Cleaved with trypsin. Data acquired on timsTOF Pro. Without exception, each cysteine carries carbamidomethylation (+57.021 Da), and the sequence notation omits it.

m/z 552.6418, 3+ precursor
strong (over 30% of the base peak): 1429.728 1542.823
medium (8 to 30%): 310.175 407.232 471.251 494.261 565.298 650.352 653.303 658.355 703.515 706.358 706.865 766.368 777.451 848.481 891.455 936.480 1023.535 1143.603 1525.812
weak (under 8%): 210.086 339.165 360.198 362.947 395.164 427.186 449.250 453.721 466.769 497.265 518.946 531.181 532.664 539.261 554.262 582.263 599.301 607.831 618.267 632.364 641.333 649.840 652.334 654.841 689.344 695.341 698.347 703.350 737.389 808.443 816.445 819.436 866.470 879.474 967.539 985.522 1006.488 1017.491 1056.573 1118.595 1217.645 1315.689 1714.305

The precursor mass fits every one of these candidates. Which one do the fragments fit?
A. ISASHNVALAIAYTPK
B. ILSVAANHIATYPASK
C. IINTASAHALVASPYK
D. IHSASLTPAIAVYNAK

IINTASAHALVASPYK, choice C.

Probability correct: 0.99
Assignments: y2 (310.175) | y3 (407.232) | y4 (494.261) | y5 (565.298) | y12^2+ (607.831) | y13-17^2+ (649.840) | y13^2+ (658.355) | y14-18^2+ (706.358) | y14-17^2+ (706.865) | y7 (777.451) | b8 (808.443) | y8 (848.481) | b9 (879.474) | y9-18 (967.539) | y10 (1056.573) | y11 (1143.603) | y13 (1315.689) | y14 (1429.728) | y15-17 (1525.812) | y15 (1542.823)